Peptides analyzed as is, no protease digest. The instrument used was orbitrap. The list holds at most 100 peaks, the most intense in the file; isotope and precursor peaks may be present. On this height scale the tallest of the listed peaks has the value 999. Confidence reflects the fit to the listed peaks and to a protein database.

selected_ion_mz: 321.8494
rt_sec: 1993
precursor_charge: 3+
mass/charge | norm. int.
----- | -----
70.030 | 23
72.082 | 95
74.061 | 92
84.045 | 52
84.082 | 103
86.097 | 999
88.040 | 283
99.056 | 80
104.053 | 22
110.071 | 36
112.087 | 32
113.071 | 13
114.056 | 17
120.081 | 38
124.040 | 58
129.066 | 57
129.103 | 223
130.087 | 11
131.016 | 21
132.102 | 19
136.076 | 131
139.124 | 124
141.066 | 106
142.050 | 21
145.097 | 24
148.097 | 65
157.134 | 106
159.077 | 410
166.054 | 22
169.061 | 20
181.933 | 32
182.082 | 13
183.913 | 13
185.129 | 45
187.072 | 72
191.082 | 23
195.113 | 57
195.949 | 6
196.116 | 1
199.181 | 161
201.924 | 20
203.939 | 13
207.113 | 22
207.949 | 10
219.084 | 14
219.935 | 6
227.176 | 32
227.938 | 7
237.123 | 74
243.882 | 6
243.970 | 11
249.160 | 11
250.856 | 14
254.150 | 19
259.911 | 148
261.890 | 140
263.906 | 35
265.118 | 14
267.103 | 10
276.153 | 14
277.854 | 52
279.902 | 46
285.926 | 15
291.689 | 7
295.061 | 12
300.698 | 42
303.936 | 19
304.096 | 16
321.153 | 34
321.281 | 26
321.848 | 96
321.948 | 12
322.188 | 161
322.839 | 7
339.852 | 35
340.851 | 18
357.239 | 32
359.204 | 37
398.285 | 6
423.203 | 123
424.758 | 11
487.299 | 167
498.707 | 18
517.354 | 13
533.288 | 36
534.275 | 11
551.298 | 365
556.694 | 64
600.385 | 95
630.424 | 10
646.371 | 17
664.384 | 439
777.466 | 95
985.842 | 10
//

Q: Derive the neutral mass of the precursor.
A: (m/z − 1.00728) × 3 = 962.526 Da.

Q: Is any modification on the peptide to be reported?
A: Yes, it is modified: oxidation on M8.

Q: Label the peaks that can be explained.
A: {"166.054": "y1", "267.103": "y2", "423.203": "y3", "551.298": "y4", "276.153": "y4^2", "664.384": "y5", "777.466": "y6", "424.758": "y7^2", "187.072": "b2", "359.204": "y3-64", "487.299": "y4-64", "533.288": "y4-18", "534.275": "y4-17", "600.385": "y5-64", "646.371": "y5-18", "169.061": "b2-18", "88.040": "a1", "159.077": "a2", "321.848": "p^3", "157.134": "int. AL-28", "185.129": "int. AL", "199.181": "int. LL-28", "227.176": "int. LL", "398.285": "int. LKR", "74.061": "imm(T)", "84.082": "imm(K-17)", "86.097": "imm(L/I)", "104.053": "imm(M)", "112.087": "imm(R-17)"}

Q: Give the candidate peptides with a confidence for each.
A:
- DALLKRTM[Oxidation]	99%

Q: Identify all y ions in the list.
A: y1, y2, y3, y4, y5, y6 and y7.